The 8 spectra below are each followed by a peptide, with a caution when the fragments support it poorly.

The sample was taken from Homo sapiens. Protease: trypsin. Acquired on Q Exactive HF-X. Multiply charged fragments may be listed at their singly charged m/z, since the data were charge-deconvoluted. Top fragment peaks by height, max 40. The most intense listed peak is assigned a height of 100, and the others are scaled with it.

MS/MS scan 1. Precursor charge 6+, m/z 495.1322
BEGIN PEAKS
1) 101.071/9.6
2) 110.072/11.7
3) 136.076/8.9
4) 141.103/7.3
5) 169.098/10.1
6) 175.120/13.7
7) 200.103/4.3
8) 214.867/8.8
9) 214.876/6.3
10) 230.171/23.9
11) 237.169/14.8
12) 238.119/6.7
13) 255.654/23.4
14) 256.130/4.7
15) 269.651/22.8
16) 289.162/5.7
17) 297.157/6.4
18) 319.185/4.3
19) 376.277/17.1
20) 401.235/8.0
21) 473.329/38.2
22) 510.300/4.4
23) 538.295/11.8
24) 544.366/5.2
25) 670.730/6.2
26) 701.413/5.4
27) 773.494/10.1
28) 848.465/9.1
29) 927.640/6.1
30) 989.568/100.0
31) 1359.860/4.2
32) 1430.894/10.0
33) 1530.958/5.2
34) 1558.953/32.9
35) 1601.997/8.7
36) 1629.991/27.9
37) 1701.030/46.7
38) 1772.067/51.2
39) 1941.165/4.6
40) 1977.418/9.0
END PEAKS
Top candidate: [TMT6plex]-AK[TMT6plex]DQTK[TMT6plex]AQAAAPASVPAQAPK[TMT6plex]
Match confidence: 99%
Modifications: a TMT 6/10/11-plex tag on the N-terminus, a TMT 6/10/11-plex tag on K2, a TMT 6/10/11-plex tag on K6 and a TMT 6/10/11-plex tag on K21
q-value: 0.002
Peaks accounted for: 101.071 [immonium Q] | 141.103 [int(AP-CO)] | 169.098 [int(AP)] | 200.103 [int(AQ)] | 230.171 [intact tag] | 237.169 [y2²⁺] | 238.119 [int(PAS-H2O)] | 256.130 [int(PAS)] | 297.157 [int(PAQ)] | 376.277 [y1] | 473.329 [y2] | 544.366 [y3] | 773.494 [b3] | 1359.860 [b6] | 1430.894 [b7] | 1530.958 [a8] | 1558.953 [b8] | 1601.997 [a9] | 1629.991 [b9] | 1701.030 [b10] | 1772.067 [b11]

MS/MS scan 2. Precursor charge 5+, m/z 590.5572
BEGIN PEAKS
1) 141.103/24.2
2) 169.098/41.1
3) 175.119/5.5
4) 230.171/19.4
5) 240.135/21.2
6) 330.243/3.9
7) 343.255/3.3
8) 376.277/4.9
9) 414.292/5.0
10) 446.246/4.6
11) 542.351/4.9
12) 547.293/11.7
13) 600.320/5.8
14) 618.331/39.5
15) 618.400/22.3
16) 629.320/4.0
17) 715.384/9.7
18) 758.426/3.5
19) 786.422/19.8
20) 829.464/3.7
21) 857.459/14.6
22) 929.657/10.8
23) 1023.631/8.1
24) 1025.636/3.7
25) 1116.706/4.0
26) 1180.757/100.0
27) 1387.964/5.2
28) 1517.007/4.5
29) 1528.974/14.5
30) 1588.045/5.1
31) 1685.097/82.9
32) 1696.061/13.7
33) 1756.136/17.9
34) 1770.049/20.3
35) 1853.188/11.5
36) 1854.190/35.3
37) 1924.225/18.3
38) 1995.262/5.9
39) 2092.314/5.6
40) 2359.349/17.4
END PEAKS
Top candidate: [TMT6plex]-SETAPAAPAAPAPAEK[TMT6plex]TPVK[TMT6plex]K[TMT6plex]
Match confidence: 99%
Modifications: a TMT 6/10/11-plex tag on the N-terminus, a TMT 6/10/11-plex tag on K16, a TMT 6/10/11-plex tag on K20 and a TMT 6/10/11-plex tag on K21
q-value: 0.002
Peaks accounted for: 141.103 [int(AP-CO)] | 169.098 [int(AP)] | 230.171 [intact tag] | 240.135 [int(APA)] | 376.277 [y1] | 446.246 [b2] | 547.293 [b3] | 600.320 [b4-H2O] | 618.331 [b4] | 618.400 [y11³⁺] | 715.384 [b5] | 758.426 [a6] | 786.422 [b6] | 829.464 [a7] | 857.459 [b7] | 929.657 [y4] | 1387.964 [y6] | 1517.007 [y7] | 1588.045 [y8] | 1685.097 [y9] | 1756.136 [y10] | 1853.188 [y11] | 1924.225 [y12] | 1995.262 [y13] | 2092.314 [y14]

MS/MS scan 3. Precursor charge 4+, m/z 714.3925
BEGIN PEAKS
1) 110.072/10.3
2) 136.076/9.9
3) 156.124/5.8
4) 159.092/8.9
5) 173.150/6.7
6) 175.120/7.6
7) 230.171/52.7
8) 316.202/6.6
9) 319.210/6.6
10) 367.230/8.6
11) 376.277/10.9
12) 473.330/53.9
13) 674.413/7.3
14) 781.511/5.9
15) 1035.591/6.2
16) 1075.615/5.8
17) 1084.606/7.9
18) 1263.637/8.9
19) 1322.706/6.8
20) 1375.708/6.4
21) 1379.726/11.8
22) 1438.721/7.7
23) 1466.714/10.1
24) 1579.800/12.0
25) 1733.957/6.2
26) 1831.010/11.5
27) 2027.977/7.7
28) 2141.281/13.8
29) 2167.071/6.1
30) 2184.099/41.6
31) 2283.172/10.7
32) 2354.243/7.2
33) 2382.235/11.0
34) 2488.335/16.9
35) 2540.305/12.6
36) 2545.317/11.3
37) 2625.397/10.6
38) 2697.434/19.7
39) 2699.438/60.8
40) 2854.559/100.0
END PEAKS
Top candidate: [TMT6plex]-HGK[TMT6plex]YMAC[Carbamidomethyl]C[Carbamidomethyl]LLYRGDVVPK[TMT6plex]
Match confidence: 99%
Modifications: a TMT 6/10/11-plex tag on the N-terminus, a TMT 6/10/11-plex tag on K3, carbamidomethylation on C7, carbamidomethylation on C8 and a TMT 6/10/11-plex tag on K18
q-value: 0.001
Peaks accounted for: 110.072 [immonium H] | 136.076 [immonium Y] | 230.171 [intact tag] | 367.230 [b1] | 376.277 [y1] | 473.330 [y2] | 781.511 [b3] | 1075.615 [b5] | 1438.721 [a8] | 1466.714 [b8] | 1579.800 [b9] | 2167.071 [b14-NH3] | 2184.099 [b14] | 2283.172 [b15] | 2354.243 [a16] | 2382.235 [b16] | 2488.335 [y17] | 2854.559 [prec]

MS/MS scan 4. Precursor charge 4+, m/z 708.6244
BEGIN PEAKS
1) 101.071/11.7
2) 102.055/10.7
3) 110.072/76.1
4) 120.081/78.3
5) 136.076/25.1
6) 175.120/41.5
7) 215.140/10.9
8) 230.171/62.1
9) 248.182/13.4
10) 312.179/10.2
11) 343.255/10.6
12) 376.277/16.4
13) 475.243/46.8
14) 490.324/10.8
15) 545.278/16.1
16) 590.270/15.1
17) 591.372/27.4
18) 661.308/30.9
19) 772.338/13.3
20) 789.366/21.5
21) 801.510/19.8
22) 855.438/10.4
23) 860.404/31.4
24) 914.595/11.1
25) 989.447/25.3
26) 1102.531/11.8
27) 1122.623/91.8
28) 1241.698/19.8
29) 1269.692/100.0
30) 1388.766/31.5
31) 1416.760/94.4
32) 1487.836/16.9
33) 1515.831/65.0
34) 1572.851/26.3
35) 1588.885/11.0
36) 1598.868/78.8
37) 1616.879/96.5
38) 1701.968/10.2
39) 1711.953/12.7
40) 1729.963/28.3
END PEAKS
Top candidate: [TMT6plex]-EGEYGK[TMT6plex]FFVTLLEAQADYHR
Match confidence: 99%
Modifications: a TMT 6/10/11-plex tag on the N-terminus and a TMT 6/10/11-plex tag on K6
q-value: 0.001
Peaks accounted for: 101.071 [immonium Q] | 102.055 [immonium E] | 110.072 [immonium H] | 120.081 [immonium F] | 136.076 [immonium Y] | 175.120 [y1] | 215.140 [int(TL)] | 230.171 [intact tag] | 312.179 [y2] | 475.243 [y3] | 545.278 [b3] | 590.270 [y4] | 661.308 [y5] | 772.338 [y6-NH3] | 789.366 [y6] | 855.438 [y14²⁺] | 860.404 [y7] | 989.447 [y8] | 1102.531 [y9] | 1122.623 [b6] | 1241.698 [a7] | 1269.692 [b7] | 1388.766 [a8] | 1416.760 [b8] | 1487.836 [a9] | 1515.831 [b9] | 1588.885 [a10] | 1598.868 [b10-H2O] | 1616.879 [b10] | 1701.968 [a11] | 1711.953 [b11-H2O] | 1729.963 [b11]

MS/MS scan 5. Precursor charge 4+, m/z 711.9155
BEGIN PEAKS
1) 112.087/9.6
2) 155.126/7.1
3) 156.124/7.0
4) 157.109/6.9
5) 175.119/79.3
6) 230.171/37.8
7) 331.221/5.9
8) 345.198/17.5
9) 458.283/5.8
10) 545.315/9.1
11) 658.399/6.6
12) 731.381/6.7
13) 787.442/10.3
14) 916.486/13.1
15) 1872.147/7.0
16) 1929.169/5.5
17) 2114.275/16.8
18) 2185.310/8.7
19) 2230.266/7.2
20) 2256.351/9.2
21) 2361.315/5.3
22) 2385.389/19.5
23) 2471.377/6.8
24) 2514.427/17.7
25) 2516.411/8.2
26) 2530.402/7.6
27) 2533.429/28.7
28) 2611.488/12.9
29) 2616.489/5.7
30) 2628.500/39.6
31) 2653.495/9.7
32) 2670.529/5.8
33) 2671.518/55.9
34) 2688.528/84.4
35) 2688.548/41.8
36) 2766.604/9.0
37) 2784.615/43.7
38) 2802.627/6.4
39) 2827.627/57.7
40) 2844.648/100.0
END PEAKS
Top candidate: [TMT6plex]-TALK[TMT6plex]IK[TMT6plex]TEGNLEQANEELR
Match confidence: 60%
Peaks accounted for: 112.087 [immonium R-NH3] | 157.109 [y1-H2O] | 175.119 [y1] | 230.171 [intact tag] | 331.221 [b1] | 731.381 [y6] | 2114.275 [b13] | 2185.310 [b14] | 2514.427 [y18] | 2653.495 [b18-NH3] | 2670.529 [b18] | 2844.648 [prec]

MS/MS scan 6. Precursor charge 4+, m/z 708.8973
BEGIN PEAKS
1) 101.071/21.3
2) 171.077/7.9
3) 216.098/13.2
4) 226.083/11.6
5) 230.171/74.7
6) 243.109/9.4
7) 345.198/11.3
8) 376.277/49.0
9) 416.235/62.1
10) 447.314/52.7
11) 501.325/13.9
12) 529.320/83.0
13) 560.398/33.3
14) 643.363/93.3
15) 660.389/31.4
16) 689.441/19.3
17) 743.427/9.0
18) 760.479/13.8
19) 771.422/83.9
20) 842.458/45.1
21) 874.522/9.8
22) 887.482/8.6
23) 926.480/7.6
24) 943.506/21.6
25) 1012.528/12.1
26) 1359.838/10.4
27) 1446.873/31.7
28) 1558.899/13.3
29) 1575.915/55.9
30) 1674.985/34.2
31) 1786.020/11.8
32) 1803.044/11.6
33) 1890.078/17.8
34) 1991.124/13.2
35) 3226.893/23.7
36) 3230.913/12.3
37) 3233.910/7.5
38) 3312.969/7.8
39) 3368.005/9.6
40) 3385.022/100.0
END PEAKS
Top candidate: [TMT6plex]-DALNQATSQVESK[TMT6plex]QNAELAK[TMT6plex]
Match confidence: 99%
Modifications: a TMT 6/10/11-plex tag on the N-terminus, a TMT 6/10/11-plex tag on K13 and a TMT 6/10/11-plex tag on K20
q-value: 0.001
Peaks accounted for: 101.071 [immonium Q] | 216.098 [int(SQ)] | 230.171 [intact tag] | 243.109 [int(NQ)] | 345.198 [b1] | 376.277 [y1] | 416.235 [b2] | 447.314 [y2] | 501.325 [a3] | 529.320 [b3] | 560.398 [y3] | 643.363 [b4] | 689.441 [y4] | 743.427 [a5] | 760.479 [y5] | 771.422 [b5] | 842.458 [b6] | 874.522 [y6] | 926.480 [b7-NH3] | 943.506 [b7] | 1012.528 [b8-H2O] | 1359.838 [y8] | 1446.873 [y9] | 1558.899 [y10-NH3] | 1575.915 [y10] | 1674.985 [y11] | 1786.020 [y12-NH3] | 1803.044 [y12] | 1890.078 [y13] | 1991.124 [y14]

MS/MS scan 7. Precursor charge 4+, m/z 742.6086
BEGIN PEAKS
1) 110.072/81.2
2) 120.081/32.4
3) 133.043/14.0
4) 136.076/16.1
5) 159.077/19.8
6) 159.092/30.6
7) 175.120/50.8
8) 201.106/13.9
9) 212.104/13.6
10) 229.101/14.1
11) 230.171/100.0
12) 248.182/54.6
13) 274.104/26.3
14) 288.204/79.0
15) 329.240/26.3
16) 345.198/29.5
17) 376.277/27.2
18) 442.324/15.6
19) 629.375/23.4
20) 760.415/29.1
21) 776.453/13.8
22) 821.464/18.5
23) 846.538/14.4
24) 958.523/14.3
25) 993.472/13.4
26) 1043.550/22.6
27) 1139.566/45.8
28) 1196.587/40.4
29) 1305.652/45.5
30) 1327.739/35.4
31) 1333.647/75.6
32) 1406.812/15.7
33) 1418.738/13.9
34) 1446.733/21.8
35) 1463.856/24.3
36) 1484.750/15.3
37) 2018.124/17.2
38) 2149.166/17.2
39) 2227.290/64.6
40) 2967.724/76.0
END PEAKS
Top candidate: [TMT6plex]-DYTVLHPSC[Carbamidomethyl]LSVC[Carbamidomethyl]NVTIQDTMER
Match confidence: 60%
Peaks accounted for: 110.072 [immonium H] | 133.043 [immonium C(cam)] | 136.076 [immonium Y] | 175.120 [y1] | 230.171 [intact tag] | 345.198 [b1] | 821.464 [b5] | 958.523 [b6] | 993.472 [y8] | 1484.750 [b11-H2O]

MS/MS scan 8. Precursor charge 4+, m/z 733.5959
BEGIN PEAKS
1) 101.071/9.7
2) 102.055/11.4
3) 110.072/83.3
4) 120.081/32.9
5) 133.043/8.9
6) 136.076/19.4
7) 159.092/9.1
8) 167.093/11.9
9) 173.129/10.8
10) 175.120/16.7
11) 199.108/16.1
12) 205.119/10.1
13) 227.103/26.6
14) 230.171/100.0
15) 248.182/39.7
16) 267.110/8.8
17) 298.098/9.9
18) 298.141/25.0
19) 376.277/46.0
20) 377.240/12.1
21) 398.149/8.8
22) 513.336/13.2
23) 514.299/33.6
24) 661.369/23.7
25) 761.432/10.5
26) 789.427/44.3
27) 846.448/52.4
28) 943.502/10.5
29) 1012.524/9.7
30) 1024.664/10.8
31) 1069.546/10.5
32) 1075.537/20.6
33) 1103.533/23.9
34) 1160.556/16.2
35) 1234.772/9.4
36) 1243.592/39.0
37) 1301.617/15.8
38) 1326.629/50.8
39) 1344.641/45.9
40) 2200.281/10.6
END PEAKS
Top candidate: [TMT6plex]-FHFQGPC[Carbamidomethyl]GTTLPEALAC[Carbamidomethyl]HENETVS
Match confidence: 90%
Modifications: a TMT 6/10/11-plex tag on the N-terminus, carbamidomethylation on C7 and carbamidomethylation on C17
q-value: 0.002
Peaks accounted for: 101.071 [immonium Q] | 102.055 [immonium E] | 110.072 [immonium H] | 120.081 [immonium F] | 133.043 [immonium C(cam)] | 199.108 [int(PE-CO)] | 205.119 [y2] | 227.103 [int(PE)] | 230.171 [intact tag] | 267.110 [int(HE)] | 298.098 [int(C[Carbamidomethyl]H)] | 298.141 [int(PEA)] | 377.240 [b1] | 514.299 [b2] | 661.369 [b3] | 761.432 [a4] | 789.427 [b4] | 846.448 [b5] | 943.502 [b6] | 1075.537 [a7] | 1103.533 [b7] | 1160.556 [b8] | 1243.592 [b9-H2O] | 1344.641 [b10-H2O]